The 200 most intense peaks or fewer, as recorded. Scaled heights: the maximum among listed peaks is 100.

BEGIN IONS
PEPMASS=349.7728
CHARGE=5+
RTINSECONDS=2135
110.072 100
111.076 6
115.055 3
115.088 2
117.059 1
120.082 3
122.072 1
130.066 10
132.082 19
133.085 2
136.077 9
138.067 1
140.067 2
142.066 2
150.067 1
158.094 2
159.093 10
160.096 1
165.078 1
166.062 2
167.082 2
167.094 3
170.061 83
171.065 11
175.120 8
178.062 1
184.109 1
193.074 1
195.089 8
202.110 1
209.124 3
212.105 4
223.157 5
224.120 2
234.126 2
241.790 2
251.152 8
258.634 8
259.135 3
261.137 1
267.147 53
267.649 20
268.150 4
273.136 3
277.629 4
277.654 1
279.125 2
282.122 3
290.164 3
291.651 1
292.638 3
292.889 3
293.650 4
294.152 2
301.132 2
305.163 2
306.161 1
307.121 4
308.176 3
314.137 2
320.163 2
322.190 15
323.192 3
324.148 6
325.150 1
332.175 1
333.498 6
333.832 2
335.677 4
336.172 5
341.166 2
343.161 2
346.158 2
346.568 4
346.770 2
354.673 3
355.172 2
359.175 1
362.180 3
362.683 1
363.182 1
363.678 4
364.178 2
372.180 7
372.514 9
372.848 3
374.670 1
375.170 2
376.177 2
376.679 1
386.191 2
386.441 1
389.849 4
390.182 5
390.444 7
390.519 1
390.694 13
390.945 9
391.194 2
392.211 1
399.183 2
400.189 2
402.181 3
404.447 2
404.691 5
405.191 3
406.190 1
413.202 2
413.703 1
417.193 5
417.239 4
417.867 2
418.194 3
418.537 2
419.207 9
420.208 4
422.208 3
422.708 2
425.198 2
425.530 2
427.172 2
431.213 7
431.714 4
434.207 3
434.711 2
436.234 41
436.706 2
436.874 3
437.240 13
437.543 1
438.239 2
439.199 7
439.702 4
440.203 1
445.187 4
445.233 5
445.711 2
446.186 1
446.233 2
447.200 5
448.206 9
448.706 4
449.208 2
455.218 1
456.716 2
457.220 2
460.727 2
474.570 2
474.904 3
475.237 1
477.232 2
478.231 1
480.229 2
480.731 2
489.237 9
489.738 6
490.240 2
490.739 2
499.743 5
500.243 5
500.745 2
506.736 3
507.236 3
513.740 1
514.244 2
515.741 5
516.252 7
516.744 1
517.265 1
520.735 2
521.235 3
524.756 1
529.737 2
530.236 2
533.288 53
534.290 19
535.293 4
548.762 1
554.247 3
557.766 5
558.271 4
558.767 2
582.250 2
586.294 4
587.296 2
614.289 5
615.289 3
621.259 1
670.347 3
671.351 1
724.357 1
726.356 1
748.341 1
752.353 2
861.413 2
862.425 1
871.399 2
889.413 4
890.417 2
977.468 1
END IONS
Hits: {"WHLGHHGSYHPNFR": 0.99}
Mods: none
Elemental formula: C81H105N27O18
Calculated monoisotopic mass: 1743.8131 Da
Backbone bonds with an ion: 12 of 13
Protein's organism: Homo sapiens
Residues the ladder does not order: W1-H2
Ions assigned: {"175.12": "y1", "322.19": "y2", "436.23": "y3", "533.29": "y4", "267.15": "y4²⁺", "670.35": "y5", "335.68": "y5²⁺", "224.12": "y5³⁺", "460.73": "y7²⁺", "977.47": "y8", "489.24": "y8²⁺", "557.77": "y9²⁺", "372.18": "y9³⁺", "417.87": "y10³⁺", "436.87": "y11³⁺", "474.57": "y12³⁺", "324.15": "b2", "413.20": "b7²⁺", "456.72": "b8²⁺", "158.09": "y1-NH3", "305.16": "y2-NH3", "419.21": "y3-NH3", "258.63": "y4-NH3²⁺", "480.23": "y8-H2O²⁺", "548.76": "y9-H2O²⁺", "167.09": "internal GH-CO", "184.11": "internal PN-CO", "195.09": "internal GH", "212.11": "internal PN", "223.16": "internal HL-CO", "251.15": "internal HL", "273.14": "internal YH-CO", "282.12": "internal HGS", "301.13": "internal YH", "308.18": "internal HLG", "359.18": "internal PNF", "445.19": "internal HGSY", "445.23": "internal HLGH", "110.07": "H immonium", "120.08": "F immonium", "136.08": "Y immonium", "159.09": "W immonium", "111.08": "H immonium isotope", "160.10": "W immonium isotope", "259.14": "y4-NH3²⁺ isotope", "267.65": "y4²⁺ isotope", "268.15": "y4²⁺ 2nd isotope", "323.19": "y2 isotope", "325.15": "b2 isotope", "372.51": "y9³⁺ isotope", "372.85": "y9³⁺ 2nd isotope", "413.70": "b7²⁺ isotope", "420.21": "y3-NH3 isotope", "437.24": "y3 isotope", "438.24": "y3 2nd isotope", "446.19": "internal HGSY isotope", "446.23": "internal HLGH isotope", "457.22": "b8²⁺ isotope", "480.73": "y8-H2O²⁺ isotope", "489.74": "y8²⁺ isotope", "490.24": "y8²⁺ 2nd isotope", "490.74": "y8²⁺ 3rd isotope", "534.29": "y4 isotope", "535.29": "y4 2nd isotope", "558.27": "y9²⁺ isotope", "558.77": "y9²⁺ 2nd isotope", "671.35": "y5 isotope"}

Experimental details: Sample species: Homo sapiens. Digestion of the proteins employed trypsin. Dissociation method: HCD.